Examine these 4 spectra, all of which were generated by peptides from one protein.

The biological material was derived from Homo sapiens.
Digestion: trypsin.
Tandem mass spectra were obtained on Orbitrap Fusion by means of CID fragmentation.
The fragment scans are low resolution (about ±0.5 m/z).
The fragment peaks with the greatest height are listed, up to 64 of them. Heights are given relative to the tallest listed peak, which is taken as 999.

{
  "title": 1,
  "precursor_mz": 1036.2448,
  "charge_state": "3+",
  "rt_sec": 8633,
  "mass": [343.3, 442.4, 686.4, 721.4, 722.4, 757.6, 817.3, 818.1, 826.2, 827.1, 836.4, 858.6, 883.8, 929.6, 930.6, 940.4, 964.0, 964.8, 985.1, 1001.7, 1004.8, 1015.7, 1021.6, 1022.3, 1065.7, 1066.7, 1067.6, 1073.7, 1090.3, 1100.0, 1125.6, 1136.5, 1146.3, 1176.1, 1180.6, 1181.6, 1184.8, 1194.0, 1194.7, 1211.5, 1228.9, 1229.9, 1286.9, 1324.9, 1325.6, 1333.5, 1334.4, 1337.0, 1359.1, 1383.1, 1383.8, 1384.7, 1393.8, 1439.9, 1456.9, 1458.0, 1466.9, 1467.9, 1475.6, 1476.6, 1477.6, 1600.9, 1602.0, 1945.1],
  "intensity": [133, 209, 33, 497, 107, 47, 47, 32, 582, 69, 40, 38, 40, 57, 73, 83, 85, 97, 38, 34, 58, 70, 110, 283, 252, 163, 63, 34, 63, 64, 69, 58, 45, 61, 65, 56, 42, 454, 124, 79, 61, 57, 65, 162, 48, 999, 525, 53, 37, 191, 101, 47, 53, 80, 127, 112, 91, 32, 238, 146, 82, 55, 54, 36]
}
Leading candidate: [TMT6plex]-LVPFATAVAELDLK[TMT6plex]DTQDANTIFR
Est. probability: 99%
Explained peaks: 343.3 is b1, 442.4 is b2, 686.4 is b4, 721.4 is y6, 722.4 is y6 iso1, 757.6 is b5, 826.2 is y12++, 836.4 is y7, 858.6 is b6, 929.6 is b7, 940.4 is y14++, 964.0 is b14++, 1004.8 is y15++, 1021.6 is b15++, 1065.7 is y9, 1066.7 is y9 iso1, 1136.5 is b17++, 1180.6 is y10, 1181.6 is y10 iso1, 1184.8 is b18-H2O++, 1194.0 is b18++, 1211.5 is y20++, 1333.5 is y22++, 1337.0 is b21++, 1383.1 is y23++, 1456.9 is b12, 1458.0 is b12 iso1, 1466.9 is b23++

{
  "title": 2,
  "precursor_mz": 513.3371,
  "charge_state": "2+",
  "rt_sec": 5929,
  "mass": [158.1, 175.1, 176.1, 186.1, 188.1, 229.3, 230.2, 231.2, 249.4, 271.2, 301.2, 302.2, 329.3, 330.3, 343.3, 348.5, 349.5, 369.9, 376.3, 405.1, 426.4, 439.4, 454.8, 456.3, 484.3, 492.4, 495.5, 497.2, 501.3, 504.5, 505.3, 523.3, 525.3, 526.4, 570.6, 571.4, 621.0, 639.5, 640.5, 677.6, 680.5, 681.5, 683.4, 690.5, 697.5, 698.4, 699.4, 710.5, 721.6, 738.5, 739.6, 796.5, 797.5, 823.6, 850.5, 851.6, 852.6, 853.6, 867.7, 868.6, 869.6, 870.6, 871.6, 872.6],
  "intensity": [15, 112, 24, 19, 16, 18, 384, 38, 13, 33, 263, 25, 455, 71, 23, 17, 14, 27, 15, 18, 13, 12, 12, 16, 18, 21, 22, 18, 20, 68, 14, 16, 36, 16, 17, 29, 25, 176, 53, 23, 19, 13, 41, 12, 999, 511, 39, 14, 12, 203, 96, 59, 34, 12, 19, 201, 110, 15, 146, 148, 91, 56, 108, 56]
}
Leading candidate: [TMT6plex]-VPVNVLR
Est. probability: 95%
Explained peaks: 175.1 is y1, 271.2 is y2-NH3, 301.2 is a1, 329.3 is b1, 504.5 is precursor-H2O++, 525.3 is b3, 526.4 is b3 iso1, 639.5 is b4, 640.5 is b4 iso1, 697.5 is y6, 698.4 is y6 iso1, 738.5 is b5, 739.6 is b5 iso1, 851.6 is b6, 852.6 is b6 iso1

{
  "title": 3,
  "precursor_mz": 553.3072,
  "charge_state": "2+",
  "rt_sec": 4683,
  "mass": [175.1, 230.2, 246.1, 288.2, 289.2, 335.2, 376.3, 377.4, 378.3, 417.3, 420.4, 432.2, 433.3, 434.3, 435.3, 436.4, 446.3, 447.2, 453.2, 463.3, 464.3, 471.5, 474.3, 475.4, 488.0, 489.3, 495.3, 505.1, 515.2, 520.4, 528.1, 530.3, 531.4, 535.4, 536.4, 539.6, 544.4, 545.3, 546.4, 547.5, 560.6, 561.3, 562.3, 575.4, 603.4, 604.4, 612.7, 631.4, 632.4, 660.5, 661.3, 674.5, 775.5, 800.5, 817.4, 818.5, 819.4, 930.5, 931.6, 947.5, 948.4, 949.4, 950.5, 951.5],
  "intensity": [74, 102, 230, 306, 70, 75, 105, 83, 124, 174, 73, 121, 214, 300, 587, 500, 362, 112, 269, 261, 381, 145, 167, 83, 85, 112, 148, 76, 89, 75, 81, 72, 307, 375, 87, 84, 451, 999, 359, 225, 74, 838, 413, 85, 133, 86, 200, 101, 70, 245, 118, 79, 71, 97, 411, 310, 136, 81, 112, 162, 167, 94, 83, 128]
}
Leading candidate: [TMT6plex]-TDDLGSLR
Est. probability: 98%
Explained peaks: 175.1 is y1, 288.2 is y2, 432.2 is y4, 446.3 is b2, 447.2 is b2 iso1, 544.4 is precursor-H2O++, 545.3 is y5, 546.4 is y5 iso1, 561.3 is b3, 562.3 is b3 iso1, 660.5 is y6, 661.3 is y6 iso1, 674.5 is b4, 775.5 is y7, 800.5 is b6-H2O, 931.6 is b7

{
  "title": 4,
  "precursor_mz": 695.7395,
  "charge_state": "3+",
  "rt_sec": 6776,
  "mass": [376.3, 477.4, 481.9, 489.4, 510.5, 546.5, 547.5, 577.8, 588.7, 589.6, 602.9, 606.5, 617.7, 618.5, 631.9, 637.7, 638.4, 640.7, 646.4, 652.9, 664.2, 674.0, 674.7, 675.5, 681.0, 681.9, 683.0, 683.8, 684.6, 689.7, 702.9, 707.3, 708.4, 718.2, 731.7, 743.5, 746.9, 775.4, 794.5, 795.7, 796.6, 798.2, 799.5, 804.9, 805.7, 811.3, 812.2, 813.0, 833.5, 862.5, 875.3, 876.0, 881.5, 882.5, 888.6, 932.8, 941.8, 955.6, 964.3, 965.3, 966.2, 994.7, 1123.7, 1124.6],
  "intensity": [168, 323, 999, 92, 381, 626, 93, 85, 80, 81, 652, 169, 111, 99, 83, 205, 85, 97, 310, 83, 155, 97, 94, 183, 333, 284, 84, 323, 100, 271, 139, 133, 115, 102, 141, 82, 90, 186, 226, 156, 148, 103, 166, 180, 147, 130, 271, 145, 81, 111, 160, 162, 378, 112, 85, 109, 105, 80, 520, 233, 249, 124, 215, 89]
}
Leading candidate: [TMT6plex]-K[TMT6plex]FLDEISSTETK[TMT6plex]
Est. probability: 99%
Explained peaks: 376.3 is y1, 477.4 is y2, 481.9 is b4++, 546.5 is b5++, 602.9 is b6++, 606.5 is y3, 646.4 is b7++, 681.0 is b8-H2O++, 707.3 is y4, 731.7 is b9-H2O++, 794.5 is y5, 881.5 is y6, 882.5 is y6 iso1, 994.7 is y7, 1123.7 is y8, 1124.6 is y8 iso1

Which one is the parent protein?
Ras GTPase-activating protein 2 (RASA2, Q15283).

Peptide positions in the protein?
VPVNVLR (274-280), TDDLGSLR (303-310), LVPFATAVAELDLKDTQDANTIFR (374-397), KFLDEISSTETK (584-595).

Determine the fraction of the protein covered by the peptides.
51 of 850 residues, which is 6%.